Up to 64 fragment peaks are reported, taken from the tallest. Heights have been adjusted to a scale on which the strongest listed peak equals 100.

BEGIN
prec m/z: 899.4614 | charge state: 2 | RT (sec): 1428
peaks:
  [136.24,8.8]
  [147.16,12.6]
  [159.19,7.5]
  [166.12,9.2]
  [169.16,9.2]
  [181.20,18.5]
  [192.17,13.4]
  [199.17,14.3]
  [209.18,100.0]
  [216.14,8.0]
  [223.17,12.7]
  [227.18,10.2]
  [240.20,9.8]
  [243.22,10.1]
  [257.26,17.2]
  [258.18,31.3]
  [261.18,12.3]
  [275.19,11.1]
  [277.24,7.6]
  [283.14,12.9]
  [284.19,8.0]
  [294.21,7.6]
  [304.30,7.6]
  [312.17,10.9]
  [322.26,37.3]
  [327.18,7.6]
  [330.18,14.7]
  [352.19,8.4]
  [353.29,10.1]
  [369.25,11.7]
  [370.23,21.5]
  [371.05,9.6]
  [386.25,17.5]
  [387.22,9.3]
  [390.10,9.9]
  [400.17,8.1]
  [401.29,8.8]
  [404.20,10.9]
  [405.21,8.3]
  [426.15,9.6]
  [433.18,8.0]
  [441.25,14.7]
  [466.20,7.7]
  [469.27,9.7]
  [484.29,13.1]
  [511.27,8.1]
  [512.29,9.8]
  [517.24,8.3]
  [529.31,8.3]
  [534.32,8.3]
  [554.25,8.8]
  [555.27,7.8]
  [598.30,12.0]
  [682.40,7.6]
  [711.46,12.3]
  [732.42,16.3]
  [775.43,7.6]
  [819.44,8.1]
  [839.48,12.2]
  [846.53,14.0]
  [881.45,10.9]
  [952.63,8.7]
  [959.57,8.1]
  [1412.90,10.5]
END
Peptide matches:
1. AHIM(+15.99)EIQLNGGTIEQK (99%)
Modifications: oxidation on M4 | Calculated mass: 1796.9091 Da | Bond coverage: 12 of 15 | Precursor neutral mass: 1796.908 Da
Labelled peaks: y1 = 147.16, a2 = 181.20, b2 = 209.18, y2-18 = 257.26, y2-17 = 258.18, y2 = 275.19, a3 = 294.21, b3-18 = 304.30, b3 = 322.26, y3-18 = 386.25, y3 = 404.20, a4 = 441.25, b4 = 469.27, y4 = 517.24, b5 = 598.30, b6 = 711.46, y7 = 732.42, b7 = 839.48, y8 = 846.53, b8 = 952.63, y9 = 959.57

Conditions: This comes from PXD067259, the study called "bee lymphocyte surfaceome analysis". The sample analysed here came from Apis mellifera. Recorded for this sample: material: hemocytes; extract: cell-surface tryptic shaving peptides. The sample was digested using trypsin. Recorded with HCD fragmentation (instrument: Orbitrap Exploris 240). Expect fragment mass errors of up to 0.5 m/z.